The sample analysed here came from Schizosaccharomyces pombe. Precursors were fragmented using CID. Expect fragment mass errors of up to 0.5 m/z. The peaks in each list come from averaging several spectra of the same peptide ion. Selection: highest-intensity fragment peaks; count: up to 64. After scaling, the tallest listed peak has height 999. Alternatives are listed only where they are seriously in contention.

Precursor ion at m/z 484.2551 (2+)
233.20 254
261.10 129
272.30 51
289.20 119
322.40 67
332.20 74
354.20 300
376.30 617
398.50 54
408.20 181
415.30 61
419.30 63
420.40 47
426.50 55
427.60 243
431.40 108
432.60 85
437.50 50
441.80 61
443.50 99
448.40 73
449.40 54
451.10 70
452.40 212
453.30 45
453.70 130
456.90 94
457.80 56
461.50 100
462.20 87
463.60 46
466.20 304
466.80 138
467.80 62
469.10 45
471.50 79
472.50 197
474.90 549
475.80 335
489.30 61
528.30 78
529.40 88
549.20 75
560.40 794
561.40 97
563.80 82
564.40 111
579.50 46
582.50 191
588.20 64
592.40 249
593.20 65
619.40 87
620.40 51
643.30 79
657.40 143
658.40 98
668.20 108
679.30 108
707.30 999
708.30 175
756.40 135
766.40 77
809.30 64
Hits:
- LFM[Oxidation]ALSNR (confident, 99%)
Formula: C42H70N12O12S | Calculated monoisotopic mass: 966.4957 Da | Share of listed intensity explained: 49% | From protein: Nucleoporin nup45 (nup45, Q09793) | Location: 395-402 | Order not shown by the fragments: L1-F2, N7-R8
Annotated peaks: 707.30 is y6, 560.40 is y5, 376.30 is y3, 474.90 is precursor-H2O++, 354.20 is y6++, 233.20 is a2, 592.40 is b5, 408.20 is b3, 708.30 is y6 isotope, 261.10 is b2, 289.20 is y2, 679.30 is b6, 561.40 is y5 isotope, 489.30 is y4